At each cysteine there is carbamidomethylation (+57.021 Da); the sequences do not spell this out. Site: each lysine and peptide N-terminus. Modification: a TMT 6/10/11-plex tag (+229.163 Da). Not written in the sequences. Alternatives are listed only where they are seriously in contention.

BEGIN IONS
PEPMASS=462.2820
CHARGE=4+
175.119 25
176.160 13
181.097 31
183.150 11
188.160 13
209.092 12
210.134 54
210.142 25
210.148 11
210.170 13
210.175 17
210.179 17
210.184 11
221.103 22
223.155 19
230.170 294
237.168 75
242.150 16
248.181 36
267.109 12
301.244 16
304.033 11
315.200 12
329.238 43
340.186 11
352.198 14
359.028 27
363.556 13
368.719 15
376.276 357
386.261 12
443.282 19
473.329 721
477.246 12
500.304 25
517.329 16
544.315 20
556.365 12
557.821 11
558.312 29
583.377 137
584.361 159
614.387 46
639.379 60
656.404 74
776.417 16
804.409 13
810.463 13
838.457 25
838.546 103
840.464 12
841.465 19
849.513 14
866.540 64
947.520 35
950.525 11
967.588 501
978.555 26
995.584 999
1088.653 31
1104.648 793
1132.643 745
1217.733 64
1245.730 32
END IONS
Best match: VNGRPLEHIQPK
Certainty: 0.99
Calculated monoisotopic mass: 1845.0990 Da | Precursor error: -0.1 ppm | Order not shown by the fragments: P5-L6
Fragment ions: b7 = 995.58 | a8 = 1104.65 | b8 = 1132.64 | y2 = 473.33 | a7 = 967.59 | y1 = 376.28 | whole tag = 230.17 | y3-NH3 = 584.36 | y3-H2O = 583.38 | a6 = 838.55 | y2++ = 237.17 | b4 = 656.40 | b6 = 866.54 | a9 = 1217.73 | b4-NH3 = 639.38 | b1 = 329.24 | b9 = 1245.73 | b8-NH3++ = 558.31 | b7-NH3 = 978.56 | b3 = 500.30 | b2 = 443.28 | IQ internal = 242.15 | a1 = 301.24 | b5-NH3++ = 368.72 | b6-NH3 = 849.51 | EH internal = 267.11 | PLEH internal = 477.25 | b8-H2O++ = 557.82 | PLE internal = 340.19

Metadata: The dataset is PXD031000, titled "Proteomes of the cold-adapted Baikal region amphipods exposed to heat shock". Recorded for this sample: organism: Eulimnogammarus cyaneus; material: whole body; mixed conditions: heat shock (24.6 °C, 24 h), control 6 °C before and after exposition, pooled reference. Peptides were generated by digestion with trypsin. Measurements were performed with Q Exactive as the instrument. Fragment peaks have been charge-reduced to 1+ wherever their charge could be determined.